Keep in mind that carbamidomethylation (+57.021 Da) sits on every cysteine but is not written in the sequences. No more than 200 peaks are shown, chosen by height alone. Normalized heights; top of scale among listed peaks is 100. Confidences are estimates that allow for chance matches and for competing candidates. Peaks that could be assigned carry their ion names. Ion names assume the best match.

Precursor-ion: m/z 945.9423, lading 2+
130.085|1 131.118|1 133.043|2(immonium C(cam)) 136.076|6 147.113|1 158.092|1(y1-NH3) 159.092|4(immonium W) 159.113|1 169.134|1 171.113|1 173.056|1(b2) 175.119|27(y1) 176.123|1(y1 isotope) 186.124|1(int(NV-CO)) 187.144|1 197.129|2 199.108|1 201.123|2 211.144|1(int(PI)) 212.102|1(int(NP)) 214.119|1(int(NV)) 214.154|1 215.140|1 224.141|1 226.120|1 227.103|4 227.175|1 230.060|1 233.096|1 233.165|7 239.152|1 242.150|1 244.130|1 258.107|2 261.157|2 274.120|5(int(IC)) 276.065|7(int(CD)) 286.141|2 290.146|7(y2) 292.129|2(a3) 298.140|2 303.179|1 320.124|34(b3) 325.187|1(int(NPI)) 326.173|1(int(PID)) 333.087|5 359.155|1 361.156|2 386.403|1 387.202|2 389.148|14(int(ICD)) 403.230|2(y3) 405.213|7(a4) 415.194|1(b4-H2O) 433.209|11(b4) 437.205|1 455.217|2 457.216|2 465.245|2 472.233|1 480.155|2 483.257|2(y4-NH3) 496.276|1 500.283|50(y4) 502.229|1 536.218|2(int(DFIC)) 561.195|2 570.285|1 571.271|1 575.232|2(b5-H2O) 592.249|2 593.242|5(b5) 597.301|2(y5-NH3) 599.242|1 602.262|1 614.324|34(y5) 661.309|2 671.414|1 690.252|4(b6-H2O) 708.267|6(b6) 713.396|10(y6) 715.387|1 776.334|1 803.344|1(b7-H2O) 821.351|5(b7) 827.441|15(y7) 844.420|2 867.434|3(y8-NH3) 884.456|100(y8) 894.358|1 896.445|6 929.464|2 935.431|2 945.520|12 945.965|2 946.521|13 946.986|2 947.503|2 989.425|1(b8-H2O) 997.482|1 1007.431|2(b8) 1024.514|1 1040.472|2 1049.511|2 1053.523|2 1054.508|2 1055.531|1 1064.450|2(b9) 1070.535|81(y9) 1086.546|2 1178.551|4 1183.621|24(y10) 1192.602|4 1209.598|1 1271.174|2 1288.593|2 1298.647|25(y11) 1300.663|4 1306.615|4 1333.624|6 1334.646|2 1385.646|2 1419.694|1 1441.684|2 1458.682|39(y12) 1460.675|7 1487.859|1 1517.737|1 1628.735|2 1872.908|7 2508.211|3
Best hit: GDFICDLWGNVNPIDR [near certain]
Formula: C83H123N23O26S
Theoretical neutral mass: 1889.8730 Da
Intensity explained: 73%
Neutral mass: 1889.870 Da

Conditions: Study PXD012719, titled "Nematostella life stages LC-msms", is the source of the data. The sample is from Nematostella vectensis. Cleaved with trypsin. Instrument for these spectra: Q Exactive. The peak lists were processed by MaxQuant, which moves fragments of known charge to their 1+ m/z.